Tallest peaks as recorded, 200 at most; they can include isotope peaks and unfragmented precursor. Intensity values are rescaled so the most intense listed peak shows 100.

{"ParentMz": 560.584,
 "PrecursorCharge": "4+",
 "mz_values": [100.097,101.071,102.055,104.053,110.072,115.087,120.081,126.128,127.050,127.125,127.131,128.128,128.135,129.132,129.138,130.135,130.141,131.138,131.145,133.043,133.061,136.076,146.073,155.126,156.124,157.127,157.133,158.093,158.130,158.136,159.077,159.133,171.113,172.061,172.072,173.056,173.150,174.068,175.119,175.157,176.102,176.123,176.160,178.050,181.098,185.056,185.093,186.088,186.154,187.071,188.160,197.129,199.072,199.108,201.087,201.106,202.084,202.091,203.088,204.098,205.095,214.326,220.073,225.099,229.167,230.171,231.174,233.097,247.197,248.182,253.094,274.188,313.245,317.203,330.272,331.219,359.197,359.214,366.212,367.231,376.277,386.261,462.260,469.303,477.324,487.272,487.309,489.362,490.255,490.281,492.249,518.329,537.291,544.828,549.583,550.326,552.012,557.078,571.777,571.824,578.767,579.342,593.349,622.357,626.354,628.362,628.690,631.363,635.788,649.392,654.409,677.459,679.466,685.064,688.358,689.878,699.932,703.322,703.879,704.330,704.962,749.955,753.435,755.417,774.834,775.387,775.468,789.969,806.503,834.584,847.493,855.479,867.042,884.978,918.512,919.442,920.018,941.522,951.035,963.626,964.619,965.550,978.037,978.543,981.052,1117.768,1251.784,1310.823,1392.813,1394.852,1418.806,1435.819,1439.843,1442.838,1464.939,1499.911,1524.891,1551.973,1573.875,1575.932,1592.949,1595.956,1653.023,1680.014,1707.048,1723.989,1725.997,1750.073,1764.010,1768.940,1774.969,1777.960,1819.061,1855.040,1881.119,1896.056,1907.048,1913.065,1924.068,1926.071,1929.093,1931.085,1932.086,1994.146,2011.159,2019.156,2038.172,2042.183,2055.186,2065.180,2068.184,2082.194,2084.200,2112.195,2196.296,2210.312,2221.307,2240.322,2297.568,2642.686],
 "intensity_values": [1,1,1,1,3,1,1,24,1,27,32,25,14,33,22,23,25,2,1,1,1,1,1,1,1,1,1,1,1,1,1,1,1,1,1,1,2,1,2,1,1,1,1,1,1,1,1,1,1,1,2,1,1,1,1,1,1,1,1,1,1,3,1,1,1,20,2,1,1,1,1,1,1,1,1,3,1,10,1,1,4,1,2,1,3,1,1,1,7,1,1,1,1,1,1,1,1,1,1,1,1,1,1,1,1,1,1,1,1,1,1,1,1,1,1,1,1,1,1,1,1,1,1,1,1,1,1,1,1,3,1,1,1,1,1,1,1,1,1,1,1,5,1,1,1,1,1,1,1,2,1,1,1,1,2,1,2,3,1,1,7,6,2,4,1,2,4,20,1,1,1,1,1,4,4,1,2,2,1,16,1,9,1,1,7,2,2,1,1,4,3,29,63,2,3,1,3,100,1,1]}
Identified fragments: [(376.277, "y1"), (477.324, "y2"), (834.584, "y3"), (963.626, "y4"), (1464.939, "y7"), (1551.973, "y8"), (1653.023, "y9"), (1750.073, "y10"), (1881.119, "y11"), (359.214, "b1"), (490.255, "b2"), (688.358, "b4"), (775.387, "b5"), (919.442, "b7"), (331.219, "a1"), (462.260, "a2"), (102.055, "immonium E"), (104.053, "immonium M"), (230.171, "whole tag"), (126.128, "reporter"), (127.125, "reporter"), (127.131, "reporter"), (128.128, "reporter"), (128.135, "reporter"), (129.132, "reporter"), (129.138, "reporter"), (130.135, "reporter"), (130.141, "reporter"), (131.138, "reporter"), (131.145, "reporter"), (231.174, "whole tag+i")]
Likeliest peptide: [TMT6plex]-EMPTSGSK[TMT6plex]EK[TMT6plex]TK[TMT6plex]
Probability correct: 99%
Modifications: a TMT 6/10/11-plex tag on the N-terminus, a TMT 6/10/11-plex tag on K8, a TMT 6/10/11-plex tag on K10 and a TMT 6/10/11-plex tag on K12
Formula: C86[13C]16H175N19[15N]4O29S
Monoisotopic mass: 2238.3065 Da
Measured neutral mass: 2238.307 Da
Order not fixed by the main ion series: G6-S7

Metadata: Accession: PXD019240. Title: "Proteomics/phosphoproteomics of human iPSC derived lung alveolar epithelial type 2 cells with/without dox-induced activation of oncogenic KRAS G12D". The sample under study is from Homo sapiens. The peptides come from proteins digested with trypsin. Instrument = Q Exactive HF-X. Processing: isotope clusters collapsed and converted to charge 1; other peaks left as measured.